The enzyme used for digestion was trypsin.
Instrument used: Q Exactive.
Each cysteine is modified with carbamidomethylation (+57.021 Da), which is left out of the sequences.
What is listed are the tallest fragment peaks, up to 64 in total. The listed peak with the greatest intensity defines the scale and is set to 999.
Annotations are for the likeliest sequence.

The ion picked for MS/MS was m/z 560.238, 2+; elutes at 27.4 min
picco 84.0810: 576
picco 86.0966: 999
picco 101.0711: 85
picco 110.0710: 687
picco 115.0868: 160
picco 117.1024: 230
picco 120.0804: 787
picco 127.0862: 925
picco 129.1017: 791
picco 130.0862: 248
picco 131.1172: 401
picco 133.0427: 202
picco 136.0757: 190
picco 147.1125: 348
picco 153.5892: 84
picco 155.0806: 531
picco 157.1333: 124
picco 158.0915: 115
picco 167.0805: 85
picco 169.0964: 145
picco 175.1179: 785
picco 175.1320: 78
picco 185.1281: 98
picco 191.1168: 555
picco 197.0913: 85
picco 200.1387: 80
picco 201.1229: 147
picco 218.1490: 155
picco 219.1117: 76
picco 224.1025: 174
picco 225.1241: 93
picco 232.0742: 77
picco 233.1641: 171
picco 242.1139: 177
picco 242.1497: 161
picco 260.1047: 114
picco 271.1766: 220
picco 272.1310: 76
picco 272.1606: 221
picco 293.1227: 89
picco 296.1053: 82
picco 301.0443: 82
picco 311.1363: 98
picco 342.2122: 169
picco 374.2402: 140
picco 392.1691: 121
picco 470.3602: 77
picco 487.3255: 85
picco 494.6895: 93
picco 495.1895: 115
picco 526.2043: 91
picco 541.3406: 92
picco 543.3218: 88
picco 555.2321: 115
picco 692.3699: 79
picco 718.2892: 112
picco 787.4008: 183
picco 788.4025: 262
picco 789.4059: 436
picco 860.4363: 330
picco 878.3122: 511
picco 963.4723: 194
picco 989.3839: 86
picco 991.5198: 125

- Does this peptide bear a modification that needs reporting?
  No modifications to list.

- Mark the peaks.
  imm. L/I 86.0966 | imm. Q 101.0711 | imm. C(cam) 133.0427 | imm. Y 136.0757 | y1-NH3 158.0915 | y1 175.1179 | b2-NH3 225.1241 | b2 242.1497 | y3 392.1691 | y7-NH3(2+) 495.1895 | y4 555.2321 | y5 718.2892 | y6 878.3122

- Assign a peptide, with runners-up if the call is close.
  LQCYYCGR (99%)

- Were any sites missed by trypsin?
  None.

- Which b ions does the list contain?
  b2.

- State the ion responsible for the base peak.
  m/z 86.0966 is imm. L/I: the immonium ion of leucine or isoleucine.

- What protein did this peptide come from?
  Uncharacterized protein (NITMOv2_4087, A0A0K2GHZ4), residues 114 to 121.